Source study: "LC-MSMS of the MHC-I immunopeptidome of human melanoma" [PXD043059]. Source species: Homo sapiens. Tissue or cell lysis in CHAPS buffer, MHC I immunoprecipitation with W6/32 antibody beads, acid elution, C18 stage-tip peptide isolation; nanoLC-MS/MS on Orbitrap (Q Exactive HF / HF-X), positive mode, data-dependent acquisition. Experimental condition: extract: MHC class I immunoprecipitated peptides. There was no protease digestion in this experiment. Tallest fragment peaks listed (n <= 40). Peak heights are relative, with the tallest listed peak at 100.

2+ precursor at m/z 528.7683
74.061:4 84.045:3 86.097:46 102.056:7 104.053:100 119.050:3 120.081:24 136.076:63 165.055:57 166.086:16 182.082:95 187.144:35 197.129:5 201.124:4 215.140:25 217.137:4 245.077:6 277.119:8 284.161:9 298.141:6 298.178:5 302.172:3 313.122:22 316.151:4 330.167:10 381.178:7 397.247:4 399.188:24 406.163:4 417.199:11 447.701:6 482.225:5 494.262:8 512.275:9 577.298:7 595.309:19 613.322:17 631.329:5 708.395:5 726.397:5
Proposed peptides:
1. TLDSITLMY, probability 99%
PTMs: none
Chemical formula: C47H77N9O16S
Error: +1.1 ppm
Backbone bonds with an ion: 6 of 8
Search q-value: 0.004
From protein: Myotubularin-related protein 9 (MTMR9, Q96QG7)
Position in protein: 101-109
Stretches of unproven order: T1-L2, I5-T6
Marked peaks:
mz,ion
74.061,a1
86.097,imm L/I
104.053,imm M
136.076,imm Y
182.082,y1
187.144,a2
197.129,b2-H2O
201.124,internal-SI
215.140,b2
298.141,internal-LDS-H2O
302.172,a3
313.122,y2
316.151,internal-LDS
330.167,b3
399.188,b4-H2O
417.199,b4
512.275,b5-H2O
613.322,b6-H2O
631.329,b6